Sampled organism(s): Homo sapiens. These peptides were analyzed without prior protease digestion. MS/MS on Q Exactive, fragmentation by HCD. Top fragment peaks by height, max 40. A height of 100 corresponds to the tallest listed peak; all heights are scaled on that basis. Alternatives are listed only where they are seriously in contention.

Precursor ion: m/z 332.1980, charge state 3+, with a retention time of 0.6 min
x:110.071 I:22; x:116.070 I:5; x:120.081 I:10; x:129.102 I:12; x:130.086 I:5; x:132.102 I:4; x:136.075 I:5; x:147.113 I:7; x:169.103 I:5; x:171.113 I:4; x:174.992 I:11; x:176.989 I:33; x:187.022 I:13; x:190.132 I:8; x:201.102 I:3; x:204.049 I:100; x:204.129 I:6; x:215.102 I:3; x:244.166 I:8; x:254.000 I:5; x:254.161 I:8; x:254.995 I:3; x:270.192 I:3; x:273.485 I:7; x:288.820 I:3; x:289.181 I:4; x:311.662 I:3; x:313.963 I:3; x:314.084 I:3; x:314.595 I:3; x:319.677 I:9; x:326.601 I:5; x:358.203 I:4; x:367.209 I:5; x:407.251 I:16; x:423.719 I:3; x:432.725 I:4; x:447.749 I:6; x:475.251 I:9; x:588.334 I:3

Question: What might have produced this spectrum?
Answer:
#1 RIHLGSSPK, near certain

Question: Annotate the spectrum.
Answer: {"110.071": "imm H", "129.102": "y1-H2O", "130.086": "y1-NH3", "147.113": "y1", "201.102": "y4-NH3 2+", "204.129": "b3 2+", "244.166": "y2", "270.192": "b2", "289.181": "b5 2+", "367.209": "b7-H2O 2+", "407.251": "b3", "475.251": "y5", "588.334": "y6"}

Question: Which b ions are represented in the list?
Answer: b2, b3 and b5.

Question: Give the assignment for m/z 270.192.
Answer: You are looking at b2 at m/z 270.192, which corresponds to the first 2 residues (RI), charge 1+.